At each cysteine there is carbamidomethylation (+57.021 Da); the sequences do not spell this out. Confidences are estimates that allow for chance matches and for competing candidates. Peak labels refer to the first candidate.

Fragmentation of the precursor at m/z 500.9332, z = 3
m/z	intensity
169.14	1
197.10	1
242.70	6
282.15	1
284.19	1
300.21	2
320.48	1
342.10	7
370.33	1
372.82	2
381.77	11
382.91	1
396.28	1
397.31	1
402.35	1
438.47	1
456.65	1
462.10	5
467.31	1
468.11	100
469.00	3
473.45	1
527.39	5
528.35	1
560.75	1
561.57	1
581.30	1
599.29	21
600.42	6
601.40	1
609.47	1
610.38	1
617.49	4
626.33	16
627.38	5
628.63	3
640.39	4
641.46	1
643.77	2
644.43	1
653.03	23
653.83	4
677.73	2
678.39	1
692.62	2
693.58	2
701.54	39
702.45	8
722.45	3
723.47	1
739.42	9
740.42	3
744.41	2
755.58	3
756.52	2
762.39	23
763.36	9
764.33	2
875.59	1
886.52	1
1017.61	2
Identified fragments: 242.70: y4++, 599.29: y5 +N(+0.98), 762.39: y6 +Y, 381.77: y6++, 617.49: y10++, 653.03: y11++ +A, 701.54: y12++ +P, 468.11: y12+++, 626.33: b6, 739.42: b7 +L, 1017.61: b9 +YN(+0.98), 722.45: b7-NH3, 627.38: b6 13C, 723.47: b7-NH3 13C, 740.42: b7 13C, 763.36: y6 13C
Proposed sequence: VPALNMLYN(+0.98)SLHK
Match probability: 99%
Other candidates: none in contention
Molecular formula: C68H109N17O19S
Theoretical neutral mass: 1499.7806 Da
Bonds covered: 7 of 12
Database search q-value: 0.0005
Organism: Mesomycoplasma hyopneumoniae
Measured neutral mass: 1499.778 Da
Residues whose order the peaks leave open: L4-M6, S10-K13

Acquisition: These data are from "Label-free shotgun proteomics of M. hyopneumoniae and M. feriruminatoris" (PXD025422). The study's record names Mesomycoplasma hyopneumoniae 232 and Mycoplasma feriruminatoris. Digestion of the proteins employed trypsin. Instrument = LTQ Orbitrap Velos; fragmentation = CID. Low-resolution MS/MS; allow 0.5 m/z on fragment masses.